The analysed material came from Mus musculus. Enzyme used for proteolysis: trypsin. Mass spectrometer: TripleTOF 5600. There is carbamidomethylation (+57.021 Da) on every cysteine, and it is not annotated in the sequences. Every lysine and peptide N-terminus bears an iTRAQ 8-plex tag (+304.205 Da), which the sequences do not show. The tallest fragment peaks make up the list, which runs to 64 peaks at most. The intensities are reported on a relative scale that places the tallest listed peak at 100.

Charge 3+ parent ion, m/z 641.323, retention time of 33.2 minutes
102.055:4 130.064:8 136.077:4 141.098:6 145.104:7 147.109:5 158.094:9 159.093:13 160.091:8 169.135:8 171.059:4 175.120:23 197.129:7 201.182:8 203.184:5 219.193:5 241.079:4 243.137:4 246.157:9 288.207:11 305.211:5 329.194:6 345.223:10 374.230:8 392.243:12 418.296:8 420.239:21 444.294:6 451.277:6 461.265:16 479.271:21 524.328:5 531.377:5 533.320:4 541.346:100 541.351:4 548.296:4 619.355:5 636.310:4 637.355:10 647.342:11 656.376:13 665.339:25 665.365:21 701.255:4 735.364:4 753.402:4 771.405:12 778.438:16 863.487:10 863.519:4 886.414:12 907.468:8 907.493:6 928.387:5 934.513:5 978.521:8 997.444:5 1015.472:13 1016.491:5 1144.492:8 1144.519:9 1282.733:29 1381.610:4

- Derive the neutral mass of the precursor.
  A neutral mass of 1920.947 Da follows from (m/z − 1.00728) × 3.

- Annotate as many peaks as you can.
  175.120 = y1 +R | 246.157 = y2 +A | 345.223 = y3 +V | 444.294 = y4 +V | 541.346 = y5 +P | 656.376 = y6 +D | 771.405 = y7 +D | 886.414 = y8 +D | 1015.472 = y9 +E | 1144.519 = y10 +E | 392.243 = b1 +S | 479.271 = b2 +S | 665.365 = b3 +W | 778.438 = b4 +L | 907.493 = b5 +E | 1381.610 = b9 | 158.094 = y1-17 | 524.328 = y5-17 | 753.402 = y7-18 | 997.444 = y9-18 | 461.265 = b2-18 | 647.342 = b3-18 | 451.277 = a2 | 637.355 = a3 | 169.135 = internal PV-28 | 197.129 = internal PV | 102.055 = imm. E | 159.093 = imm. W

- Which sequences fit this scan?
  SSWLEEDDDPVVAR 0.90

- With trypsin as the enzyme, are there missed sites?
  Count: 0.

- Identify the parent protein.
  Prolyl 4-hydroxylase subunit alpha-2 (P4ha2, Q60716), residues 386 to 399.

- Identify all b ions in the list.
  b1, b2, b3, b4, b5 and b9.